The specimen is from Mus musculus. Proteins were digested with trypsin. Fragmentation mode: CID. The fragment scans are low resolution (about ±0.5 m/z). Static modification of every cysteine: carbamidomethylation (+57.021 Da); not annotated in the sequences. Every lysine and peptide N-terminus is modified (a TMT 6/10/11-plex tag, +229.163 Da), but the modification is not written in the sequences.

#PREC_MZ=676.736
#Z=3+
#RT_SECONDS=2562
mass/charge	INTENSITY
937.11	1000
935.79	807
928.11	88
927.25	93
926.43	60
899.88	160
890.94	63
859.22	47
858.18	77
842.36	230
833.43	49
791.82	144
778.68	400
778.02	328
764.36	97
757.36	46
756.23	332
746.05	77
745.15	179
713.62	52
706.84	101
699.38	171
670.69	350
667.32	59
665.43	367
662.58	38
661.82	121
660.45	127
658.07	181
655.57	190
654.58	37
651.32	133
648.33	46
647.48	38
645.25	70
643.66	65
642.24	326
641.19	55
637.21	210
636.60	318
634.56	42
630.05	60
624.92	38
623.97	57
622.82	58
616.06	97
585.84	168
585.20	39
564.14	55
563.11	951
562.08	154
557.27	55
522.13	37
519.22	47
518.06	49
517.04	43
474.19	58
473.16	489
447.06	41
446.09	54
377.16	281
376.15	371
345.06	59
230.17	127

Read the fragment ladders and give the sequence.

The precursor at m/z 676.736, charge 3+, has a neutral mass of 2027.186 Da.

Beginning at water plus a proton (19.018), read the y ions from the C-terminus:
y1 376.15: +357.13 = K(+229.16)
y2 473.16: +97.01 = P
y4 699.38: +226.22 = possibly E + P, or L/I + L/I (order not shown)
y5 756.23: +56.85 = G
From the end of the y ladder to the whole peptide (MH+): 1271.96 = a stretch that the mass alone does not identify

We read the b series from the N-terminus, starting from a proton (1.007):
b1 345.06: +344.05 = D with the terminal +229.16
b2 446.09: +101.03 = T
b3 517.04: +70.95 = A
b4 616.06: +99.02 = V
b5 745.15: +129.09 = E

Joining the ladders at b 745.15 and y 756.23: 527.82 = a stretch that the mass alone does not identify

These singly charged ions give only part of the sequence: DTAVE(527.82 Da)G(226.22 Da)PK.

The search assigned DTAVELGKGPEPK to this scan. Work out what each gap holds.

Gap 527.82 -> LGK[TMT6plex] (527.363)
Gap 226.22 -> PE (226.095)
Total: 2027.187 Da calculated, 2027.186 Da from the precursor.

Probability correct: 0.99
Matched peaks: y2+ 473.16 | b11++ 778.68 | y1+ 376.15 | b9++ 665.43 | precursor-H2O+++ 670.69 | y5+ 756.23 | y8++ 642.24 | b8++ 636.60 | y12++ 842.36 | b5+ 745.15 | y4+ 699.38 | y7++ 585.84 | y12+++ 562.08 | y11++ 791.82 | y9++ 706.84 | b4+ 616.06 | b5+ isotope 746.05 | b1+ 345.06 | y2+ isotope 474.19 | y6++ 557.27 | b2+ 446.09 | y5+ isotope 757.36 | b3+ 517.04 | y3-NH3+ 585.20